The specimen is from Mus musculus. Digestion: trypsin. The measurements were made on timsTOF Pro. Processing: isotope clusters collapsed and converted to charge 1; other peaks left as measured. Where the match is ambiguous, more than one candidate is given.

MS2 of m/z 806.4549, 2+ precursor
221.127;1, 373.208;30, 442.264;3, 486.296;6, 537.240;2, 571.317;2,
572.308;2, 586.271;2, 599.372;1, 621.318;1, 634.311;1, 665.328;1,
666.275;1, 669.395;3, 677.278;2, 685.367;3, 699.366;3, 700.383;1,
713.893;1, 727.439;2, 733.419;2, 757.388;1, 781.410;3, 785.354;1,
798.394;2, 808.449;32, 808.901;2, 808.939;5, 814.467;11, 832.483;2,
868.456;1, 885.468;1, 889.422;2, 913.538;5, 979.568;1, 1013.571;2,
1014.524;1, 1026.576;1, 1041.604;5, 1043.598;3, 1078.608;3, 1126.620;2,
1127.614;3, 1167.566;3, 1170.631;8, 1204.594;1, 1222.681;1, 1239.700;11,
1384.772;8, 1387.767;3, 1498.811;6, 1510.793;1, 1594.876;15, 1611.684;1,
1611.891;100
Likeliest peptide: INK(+86.04)EQVSQLLPEK
How sure: 0.90
Molecular formula: C71H122N18O24
Precursor error: +4.5 ppm
Backbone bonds with an ion: 10 of 12
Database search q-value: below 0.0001
Species: Mus musculus
Observed mass: 1610.895 Da
Peaks accounted for:
y3	373.208
b3	442.264
y4	486.296
b4	571.317
y5	599.372
b5	699.366
y6	727.439
b6-NH3	781.410
y7	814.467
b7-NH3	868.456
b7	885.468
y8	913.538
y9	1041.604
b9	1126.620
b9 isotope	1127.614
y10	1170.631
b10-NH3	1222.681
b10	1239.700
y11	1384.772
y12	1498.811
p	1611.891